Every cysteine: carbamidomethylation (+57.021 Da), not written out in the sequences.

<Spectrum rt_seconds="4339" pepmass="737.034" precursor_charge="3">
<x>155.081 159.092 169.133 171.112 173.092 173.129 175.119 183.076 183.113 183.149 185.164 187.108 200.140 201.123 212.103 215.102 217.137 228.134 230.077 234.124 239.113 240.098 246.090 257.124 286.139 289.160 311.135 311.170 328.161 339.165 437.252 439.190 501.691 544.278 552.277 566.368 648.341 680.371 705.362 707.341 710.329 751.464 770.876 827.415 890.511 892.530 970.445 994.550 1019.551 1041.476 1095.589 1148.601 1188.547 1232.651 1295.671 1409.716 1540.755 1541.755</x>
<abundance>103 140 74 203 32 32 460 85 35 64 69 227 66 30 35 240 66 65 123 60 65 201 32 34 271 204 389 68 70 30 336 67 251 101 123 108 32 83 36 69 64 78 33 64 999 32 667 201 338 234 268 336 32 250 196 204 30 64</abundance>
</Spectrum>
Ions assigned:
173.092  a2
175.119  y1
183.076  b2-H2O
200.140  internal QV-CO
228.134  internal QV
246.090  internal MN
257.124  internal QQ
311.135  b3-H2O
328.161  internal AQQ
437.252  y3
439.190  b4-H2O
552.277  y4
648.341  y10²⁺
680.371  y5
705.362  y11²⁺
770.876  y12²⁺
827.415  y13²⁺
890.511  y7
1019.551  y8
1148.601  y9
1295.671  y10
1409.716  y11
1540.755  y12
Peptide: EAQQVLMNFEEPLKDYVR
Conf.: 0.99
Monoisotopic mass: 2208.0885 Da
Explained intensity: 46%
Bonds covered: 11 of 17
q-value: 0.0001
Precursor neutral mass: 2208.080 Da

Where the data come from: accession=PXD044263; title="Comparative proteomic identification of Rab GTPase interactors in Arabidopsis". The analysed material came from Arabidopsis thaliana. Conditions of this sample: strain: Col-0; material: roots; treatment: naphthyl acetic acid; dose: 5 µM; time: 3 days after treatment (17 days growth); medium: 0.3x Murashige and Skoog, 1% sucrose, liquid; extract: anti-GFP co-immunoprecipitation of crosslinked microsomes. Protease for the digest: trypsin. Instrument for these spectra: Q Exactive.